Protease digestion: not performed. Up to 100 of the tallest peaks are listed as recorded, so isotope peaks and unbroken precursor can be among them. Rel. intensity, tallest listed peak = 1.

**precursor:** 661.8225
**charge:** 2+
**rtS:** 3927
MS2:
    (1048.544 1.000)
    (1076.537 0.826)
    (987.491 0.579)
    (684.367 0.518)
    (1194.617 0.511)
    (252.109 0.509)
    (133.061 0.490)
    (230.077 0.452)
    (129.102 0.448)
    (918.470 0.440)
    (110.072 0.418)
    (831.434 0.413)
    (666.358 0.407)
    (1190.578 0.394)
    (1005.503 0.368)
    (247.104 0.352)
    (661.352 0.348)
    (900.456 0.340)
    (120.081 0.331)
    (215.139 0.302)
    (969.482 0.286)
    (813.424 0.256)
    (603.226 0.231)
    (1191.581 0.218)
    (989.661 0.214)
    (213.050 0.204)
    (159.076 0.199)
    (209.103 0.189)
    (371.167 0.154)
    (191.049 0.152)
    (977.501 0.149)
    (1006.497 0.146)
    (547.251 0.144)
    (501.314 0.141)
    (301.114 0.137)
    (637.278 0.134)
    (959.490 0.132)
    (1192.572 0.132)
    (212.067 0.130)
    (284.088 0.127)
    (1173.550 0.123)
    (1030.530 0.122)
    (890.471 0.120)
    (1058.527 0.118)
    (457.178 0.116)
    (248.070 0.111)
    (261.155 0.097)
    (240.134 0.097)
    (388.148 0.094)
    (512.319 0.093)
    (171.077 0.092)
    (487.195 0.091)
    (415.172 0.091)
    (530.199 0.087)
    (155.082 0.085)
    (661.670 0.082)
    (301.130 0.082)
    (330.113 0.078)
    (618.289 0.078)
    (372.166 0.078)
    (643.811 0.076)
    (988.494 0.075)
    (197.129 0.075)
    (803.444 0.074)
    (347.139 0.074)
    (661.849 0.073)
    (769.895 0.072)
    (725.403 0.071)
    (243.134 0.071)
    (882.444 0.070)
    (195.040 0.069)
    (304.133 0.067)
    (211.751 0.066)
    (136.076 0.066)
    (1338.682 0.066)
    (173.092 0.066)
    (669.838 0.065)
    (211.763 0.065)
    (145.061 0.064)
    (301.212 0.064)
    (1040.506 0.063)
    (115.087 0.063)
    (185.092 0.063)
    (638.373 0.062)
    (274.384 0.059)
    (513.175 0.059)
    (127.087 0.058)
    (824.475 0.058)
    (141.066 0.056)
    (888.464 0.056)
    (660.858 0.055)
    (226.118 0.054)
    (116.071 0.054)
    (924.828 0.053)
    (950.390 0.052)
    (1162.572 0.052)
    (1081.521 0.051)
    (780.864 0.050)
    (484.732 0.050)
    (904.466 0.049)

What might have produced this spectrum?
EILRGDFSSANN
Reliability: near certain

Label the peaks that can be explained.
133.06 [y1+ +N] | 247.10 [y2+ +N] | 243.13 [b2+ +EI] | 512.32 [b4+ +LR] | 684.37 [b6+ +GD] | 831.43 [b7+ +F] | 918.47 [b8+ +S] | 1005.50 [b9+ +S] | 1076.54 [b10+ +A] | 1190.58 [b11+ +N] | 230.08 [y2-NH3+] | 301.11 [y3-NH3+] | 388.15 [y4-NH3+] | 950.39 [y9-NH3+] | 666.36 [b6-H2O+] | 813.42 [b7-H2O+] | 900.46 [b8-H2O+] | 987.49 [b9-H2O+] | 1058.53 [b10-H2O+] | 1173.55 [b11-NH3+] | 215.14 [a2+] | 803.44 [a7+] | 890.47 [a8+] | 977.50 [a9+] | 1048.54 [a10+] | 141.07 [int SA-H2O] | 159.08 [int SA] | 120.08 [immonium F] | 988.49 [b9-H2O+ isotope] | 1191.58 [b11+ isotope]

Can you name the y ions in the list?
y1 and y2.

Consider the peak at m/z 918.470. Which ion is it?
m/z 918.470: b8+, the first 8 residues (EILRGDFS), charge 1+.

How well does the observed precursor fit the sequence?
From the calculated m/z, 661.8204, an error of +3.2 ppm follows.

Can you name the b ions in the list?
b2, b4, b6, b7, b8, b9, b10 and b11.